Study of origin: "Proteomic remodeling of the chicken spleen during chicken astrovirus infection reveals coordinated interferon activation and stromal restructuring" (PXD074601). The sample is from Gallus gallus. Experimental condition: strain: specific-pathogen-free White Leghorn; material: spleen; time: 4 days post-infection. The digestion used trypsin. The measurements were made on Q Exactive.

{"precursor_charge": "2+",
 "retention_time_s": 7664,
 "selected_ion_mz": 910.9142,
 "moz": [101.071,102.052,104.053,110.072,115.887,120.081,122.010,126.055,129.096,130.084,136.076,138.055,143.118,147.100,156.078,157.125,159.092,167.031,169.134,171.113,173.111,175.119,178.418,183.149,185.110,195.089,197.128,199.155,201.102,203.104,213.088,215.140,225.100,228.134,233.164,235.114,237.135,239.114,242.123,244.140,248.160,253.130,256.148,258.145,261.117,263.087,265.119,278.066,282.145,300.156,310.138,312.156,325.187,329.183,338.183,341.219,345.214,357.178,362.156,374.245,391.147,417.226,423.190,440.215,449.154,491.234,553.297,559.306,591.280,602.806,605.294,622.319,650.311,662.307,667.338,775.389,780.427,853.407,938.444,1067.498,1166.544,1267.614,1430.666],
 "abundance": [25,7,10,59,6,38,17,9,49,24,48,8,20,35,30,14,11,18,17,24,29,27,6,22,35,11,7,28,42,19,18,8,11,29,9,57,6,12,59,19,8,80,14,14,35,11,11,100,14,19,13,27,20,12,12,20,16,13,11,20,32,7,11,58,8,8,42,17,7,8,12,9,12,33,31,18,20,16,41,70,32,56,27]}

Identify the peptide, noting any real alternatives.
#1 C[Methylthio]QLYTVEYLGNMAGGR: secure, 99%

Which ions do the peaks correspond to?
m/z 101.071: imm(Q)
m/z 104.053: imm(M)
m/z 122.010: a1
m/z 136.076: imm(Y)
m/z 175.119: y1
m/z 278.066: b2
m/z 391.147: b3
m/z 491.234: y5
m/z 605.294: y6
m/z 662.307: y7
m/z 775.389: y8
m/z 938.444: y9
m/z 1067.498: y10
m/z 1166.544: y11
m/z 1267.614: y12
m/z 1430.666: y13